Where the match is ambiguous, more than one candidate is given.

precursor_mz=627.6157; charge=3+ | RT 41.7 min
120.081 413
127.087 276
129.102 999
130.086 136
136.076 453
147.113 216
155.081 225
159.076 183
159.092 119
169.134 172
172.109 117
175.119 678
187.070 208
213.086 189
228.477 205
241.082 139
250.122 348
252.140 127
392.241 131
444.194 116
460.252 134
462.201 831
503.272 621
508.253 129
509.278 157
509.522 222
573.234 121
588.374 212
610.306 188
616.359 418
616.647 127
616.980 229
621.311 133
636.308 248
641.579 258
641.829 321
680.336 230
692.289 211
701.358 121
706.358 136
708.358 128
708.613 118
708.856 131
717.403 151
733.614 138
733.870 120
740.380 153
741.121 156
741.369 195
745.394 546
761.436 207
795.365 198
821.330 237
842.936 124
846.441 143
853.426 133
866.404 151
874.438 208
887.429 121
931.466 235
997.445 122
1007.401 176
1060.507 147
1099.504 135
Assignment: RAFQLEEGEETEPDCK (secure)
PTMs: none
Chemical formula: C78H121N21O31S
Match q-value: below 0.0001
Protein: Coilin (COIL, P38432)
Position in protein: 112-127
Taxon: Homo sapiens
Ions assigned:
120.081 413 imm(F)
127.087 276 unknown
129.102 999 y1-H2O
130.086 136 y1-NH3
136.076 453 unknown
147.113 216 y1
155.081 225 unknown
159.076 183 unknown
159.092 119 unknown
169.134 172 unknown
172.109 117 unknown
175.119 678 unknown
187.070 208 unknown
213.086 189 unknown
228.477 205 unknown
241.082 139 unknown
250.122 348 y2
252.140 127 b4 2+
392.241 131 unknown
444.194 116 y4-H2O
460.252 134 internal AFQL
462.201 831 y4
503.272 621 b4
508.253 129 unknown
509.278 157 unknown
509.522 222 unknown
573.234 121 y5-H2O
588.374 212 unknown
610.306 188 unknown
616.359 418 b5
616.647 127 unknown
616.980 229 unknown
621.311 133 unknown
636.308 248 unknown
641.579 258 unknown
641.829 321 unknown
680.336 230 unknown
692.289 211 y6
701.358 121 unknown
706.358 136 unknown
708.358 128 unknown
708.613 118 unknown
708.856 131 unknown
717.403 151 a6
733.614 138 unknown
733.870 120 unknown
740.380 153 unknown
741.121 156 unknown
741.369 195 unknown
745.394 546 b6
761.436 207 unknown
795.365 198 unknown
821.330 237 y7
842.936 124 unknown
846.441 143 a7
853.426 133 unknown
866.404 151 unknown
874.438 208 b7
887.429 121 unknown
931.466 235 b8
997.445 122 unknown
1007.401 176 y9
1060.507 147 b9
1099.504 135 unknown

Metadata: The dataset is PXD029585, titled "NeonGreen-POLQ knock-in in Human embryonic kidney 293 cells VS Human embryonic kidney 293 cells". The specimen is from Homo sapiens. Enzyme used for proteolysis: trypsin. Mass spectrometer Orbitrap Exploris 480, fragmentation HCD.